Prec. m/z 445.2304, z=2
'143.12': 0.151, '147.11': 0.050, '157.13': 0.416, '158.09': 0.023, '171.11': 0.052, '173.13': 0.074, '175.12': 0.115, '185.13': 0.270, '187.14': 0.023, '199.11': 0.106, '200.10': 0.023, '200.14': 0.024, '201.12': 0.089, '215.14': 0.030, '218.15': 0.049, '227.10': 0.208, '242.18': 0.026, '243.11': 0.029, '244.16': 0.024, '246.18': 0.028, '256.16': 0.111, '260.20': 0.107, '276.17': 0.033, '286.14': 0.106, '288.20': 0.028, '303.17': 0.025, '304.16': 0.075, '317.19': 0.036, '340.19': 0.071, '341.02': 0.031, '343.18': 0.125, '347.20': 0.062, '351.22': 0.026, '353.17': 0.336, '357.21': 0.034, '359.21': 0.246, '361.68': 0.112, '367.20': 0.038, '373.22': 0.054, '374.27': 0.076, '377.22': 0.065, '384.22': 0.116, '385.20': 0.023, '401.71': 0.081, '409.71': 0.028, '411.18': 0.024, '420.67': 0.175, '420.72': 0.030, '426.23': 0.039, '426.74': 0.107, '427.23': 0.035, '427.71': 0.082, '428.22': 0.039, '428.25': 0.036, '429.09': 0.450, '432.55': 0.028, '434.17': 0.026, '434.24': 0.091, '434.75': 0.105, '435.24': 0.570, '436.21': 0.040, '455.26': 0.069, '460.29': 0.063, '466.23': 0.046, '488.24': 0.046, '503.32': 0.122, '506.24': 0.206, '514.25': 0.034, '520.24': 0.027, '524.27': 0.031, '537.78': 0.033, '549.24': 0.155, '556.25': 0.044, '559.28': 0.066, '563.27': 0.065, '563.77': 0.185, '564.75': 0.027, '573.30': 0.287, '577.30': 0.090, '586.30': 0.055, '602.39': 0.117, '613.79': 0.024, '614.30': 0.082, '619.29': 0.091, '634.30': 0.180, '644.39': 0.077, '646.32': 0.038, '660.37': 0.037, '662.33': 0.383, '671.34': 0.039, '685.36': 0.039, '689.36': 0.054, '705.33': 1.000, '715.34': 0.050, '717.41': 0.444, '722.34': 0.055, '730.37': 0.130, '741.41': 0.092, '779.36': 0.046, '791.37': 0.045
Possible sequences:
- AIAQAMER: 99%
Modifications: none
Chemical formula: C36H64N12O12S
Monoisotopic mass: 888.4487 Da
Precursor mass error: -2.8 ppm
Matched intensity: 30%
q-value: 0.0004
Neutral mass: 888.446 Da
Peak identities:
* 157.13 = a2+
* 158.09 = y1-NH3+
* 175.12 = y1+
* 185.13 = b2+
* 256.16 = b3+
* 304.16 = y2+
* 353.17 = y6++
* 367.20 = b4-NH3+
* 384.22 = b4+
* 409.71 = y7++
* 455.26 = b5+
* 506.24 = y4+
* 586.30 = b6+
* 634.30 = y5+
* 705.33 = y6+
* 715.34 = b7+

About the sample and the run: enzyme=trypsin. Tandem mass spectra were obtained on LTQ Orbitrap Velos by means of CID fragmentation.